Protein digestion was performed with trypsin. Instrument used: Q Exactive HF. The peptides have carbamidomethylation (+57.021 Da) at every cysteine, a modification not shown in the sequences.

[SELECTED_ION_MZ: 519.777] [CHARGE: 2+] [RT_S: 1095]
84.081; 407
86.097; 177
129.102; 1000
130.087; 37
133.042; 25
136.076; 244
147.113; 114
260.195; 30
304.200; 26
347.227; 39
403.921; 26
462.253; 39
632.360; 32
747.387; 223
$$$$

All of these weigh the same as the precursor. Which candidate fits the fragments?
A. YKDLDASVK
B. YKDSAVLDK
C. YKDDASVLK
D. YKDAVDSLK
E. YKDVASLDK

YKDAVDSLK, candidate D. Per candidate, the matched b and y ions number 3 for A, 3 for B, 4 for C, 6 for D and 4 for E.

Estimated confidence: 99%
Explained peaks:
- K-NH3 immonium, 84.081
- L/I immonium, 86.097
- y1-H2O, 129.102
- y1-NH3, 130.087
- Y immonium, 136.076
- y1, 147.113
- y2, 260.195
- y3, 347.227
- y4, 462.253
- y6, 632.360
- y7, 747.387